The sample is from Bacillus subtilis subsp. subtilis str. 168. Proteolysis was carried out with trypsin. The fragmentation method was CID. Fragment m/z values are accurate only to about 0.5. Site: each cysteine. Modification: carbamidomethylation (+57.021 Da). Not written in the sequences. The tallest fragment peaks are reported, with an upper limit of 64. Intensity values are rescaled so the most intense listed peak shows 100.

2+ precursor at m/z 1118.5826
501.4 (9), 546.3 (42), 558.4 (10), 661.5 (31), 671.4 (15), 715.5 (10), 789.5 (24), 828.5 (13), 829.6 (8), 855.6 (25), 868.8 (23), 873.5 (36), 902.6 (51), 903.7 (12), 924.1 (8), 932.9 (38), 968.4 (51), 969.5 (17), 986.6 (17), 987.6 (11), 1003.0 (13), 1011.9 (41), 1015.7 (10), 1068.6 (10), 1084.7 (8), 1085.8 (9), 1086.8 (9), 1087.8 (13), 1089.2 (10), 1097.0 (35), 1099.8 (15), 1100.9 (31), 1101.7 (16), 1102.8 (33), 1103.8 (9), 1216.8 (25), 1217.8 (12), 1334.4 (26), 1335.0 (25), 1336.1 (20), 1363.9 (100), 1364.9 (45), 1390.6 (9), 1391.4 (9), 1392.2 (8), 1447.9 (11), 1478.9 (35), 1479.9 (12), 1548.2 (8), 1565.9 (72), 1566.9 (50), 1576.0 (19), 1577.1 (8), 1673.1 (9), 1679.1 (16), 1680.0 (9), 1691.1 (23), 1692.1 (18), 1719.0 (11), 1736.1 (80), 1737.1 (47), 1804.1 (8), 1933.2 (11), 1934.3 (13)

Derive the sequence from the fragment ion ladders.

With a charge of 2+, the precursor at m/z 1118.5826 amounts to 2235.151 Da as a neutral molecule.

For the y series, read from the C-terminus and start from water plus a proton (19.018):
y 546.3: +527.3 = a gap, left open
y 661.5: +115.2 = D
y 789.5: +128.0 = K/Q
y 902.6: +113.1 = L/I
y 1015.7: +113.1 = L/I
y 1102.8: +87.1 = S
y 1216.8: +114.0 = N
y 1363.9: +147.1 = F
y 1478.9: +115.0 = D
y 1565.9: +87.0 = S
y 1679.1: +113.2 = L/I
y 1736.1: +57.0 = G
Mass difference, last y ion to MH+: 500.1 = a gap, left open

b ions: N-terminus first, starting mass one proton (1.007):
b 501.4: +500.4 = a gap, left open
b 558.4: +57.0 = G
b 671.4: +113.0 = L/I
b 873.5: +202.1 = maybe A + M, or D + S, or T + T; order not shown
b 1447.9: +574.4 = a gap, left open
b 1576.0: +128.1 = K/Q
b 1691.1: +115.1 = D
b 1804.1: +113.0 = L/I
b 1933.2: +129.1 = E
From the last b ion to the whole peptide (MH+ - H2O): 284.9 = maybe E + R, or V + W; order not shown

Putting the steps together: [gap 500.4]GLSDFNSLL(K/Q)DLE[gap 284.9]. This is not a full sequence. L = Leu or Ile.

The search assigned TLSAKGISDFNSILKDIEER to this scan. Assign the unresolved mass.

500.4: TLSAK, 500.296 by calculation
284.9: ER, 285.144 by calculation
Whole peptide: calculated 2235.175 Da, measured 2235.151.

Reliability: confident, 99%
Fragment ions:
- b5, 501.4
- y4, 546.3
- b6, 558.4
- y5, 661.5
- b7, 671.4
- y6, 789.5
- b9-H2O, 855.6
- y15++, 868.8
- b9, 873.5
- y7, 902.6
- y7 iso1, 903.7
- y16++, 932.9
- y17++, 968.4
- y18++, 1011.9
- y8, 1015.7
- y9-H2O, 1084.7
- y9, 1102.8
- y9 iso1, 1103.8
- y10, 1216.8
- y10 iso1, 1217.8
- y11, 1363.9
- y11 iso1, 1364.9
- b14, 1447.9
- y12, 1478.9
- y12 iso1, 1479.9
- a15, 1548.2
- y13, 1565.9
- y13 iso1, 1566.9
- b15, 1576.0
- b15 iso1, 1577.1
- b16-H2O, 1673.1
- y14, 1679.1
- y14 iso1, 1680.0
- b16, 1691.1
- b16 iso1, 1692.1
- y15-NH3, 1719.0
- y15, 1736.1
- y15 iso1, 1737.1
- b17, 1804.1
- b18, 1933.2
- b18 iso1, 1934.3